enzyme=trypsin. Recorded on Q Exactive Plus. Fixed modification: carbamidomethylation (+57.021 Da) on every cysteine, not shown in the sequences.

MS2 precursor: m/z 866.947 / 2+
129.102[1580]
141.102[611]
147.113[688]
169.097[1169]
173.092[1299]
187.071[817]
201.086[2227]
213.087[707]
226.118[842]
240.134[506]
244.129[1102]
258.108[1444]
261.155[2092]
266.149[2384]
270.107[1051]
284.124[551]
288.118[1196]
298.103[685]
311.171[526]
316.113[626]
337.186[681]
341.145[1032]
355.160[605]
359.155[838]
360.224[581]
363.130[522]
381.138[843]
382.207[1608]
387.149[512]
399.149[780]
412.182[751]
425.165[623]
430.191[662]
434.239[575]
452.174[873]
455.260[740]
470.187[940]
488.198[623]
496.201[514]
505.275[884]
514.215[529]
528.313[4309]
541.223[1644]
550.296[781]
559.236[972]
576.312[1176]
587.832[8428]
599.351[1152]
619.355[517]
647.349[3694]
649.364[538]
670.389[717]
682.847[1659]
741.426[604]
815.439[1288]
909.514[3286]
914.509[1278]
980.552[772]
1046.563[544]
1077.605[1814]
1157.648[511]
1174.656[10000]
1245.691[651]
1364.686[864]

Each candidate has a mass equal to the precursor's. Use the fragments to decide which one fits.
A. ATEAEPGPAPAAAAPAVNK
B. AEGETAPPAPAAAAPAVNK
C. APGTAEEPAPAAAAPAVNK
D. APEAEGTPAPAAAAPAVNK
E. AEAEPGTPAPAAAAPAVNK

AEGETAPPAPAAAAPAVNK, listed as B.

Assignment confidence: 99%
Peak identities: 129.102 is y1-18; 141.102 is int AP-28; 147.113 is y1; 169.097 is int AP; 173.092 is a2; 187.071 is int EG; 201.086 is b2; 240.134 is int APA; 244.129 is y2-17; 258.108 is b3; 261.155 is y2; 266.149 is int APP; 270.107 is int GET-18; 288.118 is int GET; 298.103 is int EGE-18; 311.171 is int APAA; 316.113 is int EGE; 337.186 is int APPA; 359.155 is a4; 360.224 is y3; 382.207 is int PAVN; 387.149 is b4; 434.239 is int PPAPA; 455.260 is y10^2; 470.187 is b5-18; 488.198 is b5; 505.275 is int PPAPAA; 528.313 is y5; 541.223 is b6-18; 559.236 is b6; 587.832 is y13^2; 599.351 is y6; 670.389 is y7; 741.426 is y8; 909.514 is y10; 980.552 is y11; 1077.605 is y12; 1174.656 is y13; 1245.691 is y14